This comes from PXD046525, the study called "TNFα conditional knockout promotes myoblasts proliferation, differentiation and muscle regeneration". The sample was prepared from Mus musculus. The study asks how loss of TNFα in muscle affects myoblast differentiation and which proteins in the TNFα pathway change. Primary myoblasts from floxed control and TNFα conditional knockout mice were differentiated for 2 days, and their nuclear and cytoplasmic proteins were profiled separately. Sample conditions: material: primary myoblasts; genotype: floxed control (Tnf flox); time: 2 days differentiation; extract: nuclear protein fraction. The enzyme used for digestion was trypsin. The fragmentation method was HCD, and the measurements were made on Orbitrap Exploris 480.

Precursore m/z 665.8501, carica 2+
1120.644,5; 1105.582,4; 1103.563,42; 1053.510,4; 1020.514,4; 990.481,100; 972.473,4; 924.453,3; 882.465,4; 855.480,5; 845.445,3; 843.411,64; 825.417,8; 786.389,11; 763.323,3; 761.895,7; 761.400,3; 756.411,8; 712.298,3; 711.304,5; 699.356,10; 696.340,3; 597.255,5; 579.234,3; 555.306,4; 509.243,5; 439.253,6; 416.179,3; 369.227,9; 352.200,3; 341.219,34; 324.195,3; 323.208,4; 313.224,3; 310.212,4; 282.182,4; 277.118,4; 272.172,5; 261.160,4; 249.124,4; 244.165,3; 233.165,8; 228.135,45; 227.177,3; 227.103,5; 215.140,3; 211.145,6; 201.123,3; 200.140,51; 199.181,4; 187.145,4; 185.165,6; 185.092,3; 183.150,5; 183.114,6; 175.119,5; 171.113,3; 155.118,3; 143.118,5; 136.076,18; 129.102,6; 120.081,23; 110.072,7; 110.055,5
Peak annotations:
y2+ 272.172
y3+ 369.227
y4+ 555.306
y6+ 699.356
y7+ 786.389
y8+ 843.411
y9+ 990.481
y10+ 1103.563
b2+ 228.135
b3+ 341.219
y3-NH3+ 352.200
y9-H2O+ 972.473
b3-H2O+ 323.208
b3-NH3+ 324.195
a2+ 200.140
a3+ 313.224
LL-CO internal 199.181
LL internal 227.177
LF-CO internal 233.165
LF internal 261.160
imm F 120.081
Assignment: NLLFGSGSWPRP
Assignment confidence: 99%
Alternatives: -
Formula: C62H91N17O16
Monoisotopic mass: 1329.6830 Da
Matched intensity: 68%
Protein match: Beta-hexosaminidase subunit alpha (Hexa, P29416)
Position in protein: 70-81
Species: Mus musculus
Measured neutral mass: 1329.686 Da
Cleavage: one end was not made by the enzyme